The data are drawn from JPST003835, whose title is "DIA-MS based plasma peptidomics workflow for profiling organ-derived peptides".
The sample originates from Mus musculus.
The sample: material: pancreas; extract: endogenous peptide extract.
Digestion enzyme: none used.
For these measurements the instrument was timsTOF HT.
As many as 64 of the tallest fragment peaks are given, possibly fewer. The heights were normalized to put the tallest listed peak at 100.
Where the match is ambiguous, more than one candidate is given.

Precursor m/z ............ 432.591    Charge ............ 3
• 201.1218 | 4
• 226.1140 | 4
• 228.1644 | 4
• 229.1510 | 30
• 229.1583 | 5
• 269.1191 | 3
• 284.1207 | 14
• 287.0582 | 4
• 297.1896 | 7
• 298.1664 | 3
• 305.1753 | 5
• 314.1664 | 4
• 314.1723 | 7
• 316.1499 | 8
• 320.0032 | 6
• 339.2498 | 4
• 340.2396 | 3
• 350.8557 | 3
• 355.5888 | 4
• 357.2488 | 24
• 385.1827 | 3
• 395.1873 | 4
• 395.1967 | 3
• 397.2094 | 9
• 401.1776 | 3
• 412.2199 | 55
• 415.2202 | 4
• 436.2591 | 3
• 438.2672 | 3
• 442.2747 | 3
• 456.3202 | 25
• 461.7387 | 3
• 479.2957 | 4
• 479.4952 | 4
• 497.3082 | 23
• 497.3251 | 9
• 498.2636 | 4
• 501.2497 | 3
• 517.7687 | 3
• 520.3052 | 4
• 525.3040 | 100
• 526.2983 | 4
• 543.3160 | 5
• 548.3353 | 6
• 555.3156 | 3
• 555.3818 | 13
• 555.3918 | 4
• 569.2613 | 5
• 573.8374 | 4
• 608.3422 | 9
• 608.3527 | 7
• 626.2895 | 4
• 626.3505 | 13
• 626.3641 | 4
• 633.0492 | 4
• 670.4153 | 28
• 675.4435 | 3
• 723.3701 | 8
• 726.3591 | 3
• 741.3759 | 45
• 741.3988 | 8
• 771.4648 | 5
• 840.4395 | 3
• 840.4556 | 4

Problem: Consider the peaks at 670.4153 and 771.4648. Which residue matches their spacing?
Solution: The gap amounts to 101.0495; the matching residue is threonine (T) at residue mass 101.0477.

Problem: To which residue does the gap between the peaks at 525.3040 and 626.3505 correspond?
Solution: The residue mass of threonine (T) is 101.0477, which matches the gap of 101.0465.

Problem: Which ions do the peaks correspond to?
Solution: y2 (229.1583), b3 (297.1896), internal-DVV (314.1723), internal-TDV (316.1499), y3 (357.2488), b4-NH3 (395.1967), internal-PADI (397.2094), b4 (412.2199), internal-TDVV (415.2202), y4 (456.3202), b9-NH3 2+ (461.7387), a5 (497.3082), b5 (525.3040), y5 (555.3818), b11-H2O 2+ (573.8374), b6-H2O (608.3422), b6 (626.3505), y6 (670.4153), b7-H2O (723.3701), b7 (741.3759), y7 (771.4648), b8 (840.4395)

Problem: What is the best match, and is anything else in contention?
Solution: KPADITDVVKPI
Certainty: confident, 99%

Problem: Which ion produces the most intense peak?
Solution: The annotation at m/z 525.3040 is b5, which stands for the first 5 residues (KPADI), charge 1+.

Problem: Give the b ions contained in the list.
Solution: b3, b4, b5, b6, b7 and b8.

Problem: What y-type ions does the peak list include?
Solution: y2, y3, y4, y5, y6 and y7.